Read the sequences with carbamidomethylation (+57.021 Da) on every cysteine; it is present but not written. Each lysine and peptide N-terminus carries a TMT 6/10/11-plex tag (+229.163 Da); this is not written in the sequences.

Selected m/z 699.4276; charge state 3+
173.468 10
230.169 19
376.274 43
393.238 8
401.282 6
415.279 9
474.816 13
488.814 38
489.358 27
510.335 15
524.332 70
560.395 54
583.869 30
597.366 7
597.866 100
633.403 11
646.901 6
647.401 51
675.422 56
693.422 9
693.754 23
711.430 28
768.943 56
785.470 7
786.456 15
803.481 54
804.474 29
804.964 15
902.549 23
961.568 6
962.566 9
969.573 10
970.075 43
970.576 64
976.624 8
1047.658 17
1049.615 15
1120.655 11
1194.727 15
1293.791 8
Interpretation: EKLFAFVQDALK
Match confidence: very high
Bond coverage: 9 of 11; Protein: coproporphyrinogen oxidase (CTHT_0005000, G0RY10); Protein positions: 232-243; Measured neutral mass: 2095.261 Da; Order not shown by the fragments: E1-L3
What each peak is: 230.169: whole tag, 376.274: y1, 393.238: y5-H2O++, 415.279: b3++, 488.814: b4++, 489.358: y2, 524.332: b5++, 560.395: y3, 597.866: b6++, 647.401: b7++, 675.422: y4, 693.422: p-H2O+++, 693.754: p-NH3+++, 711.430: b8++, 768.943: b9++, 785.470: y5-H2O, 786.456: y5-NH3, 803.481: y5, 902.549: y6, 976.624: b4, 1047.658: b5, 1049.615: y7, 1120.655: y8, 1194.727: b6, 1293.791: b7

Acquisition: The sample derives from Thermochaetoides thermophila. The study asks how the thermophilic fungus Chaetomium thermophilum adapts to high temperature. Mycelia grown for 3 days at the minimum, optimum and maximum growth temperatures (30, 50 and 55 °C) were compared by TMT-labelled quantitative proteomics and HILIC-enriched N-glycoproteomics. The peptides result from digestion with trypsin. Fragmentation was carried out by HCD, with Q Exactive Plus as the instrument.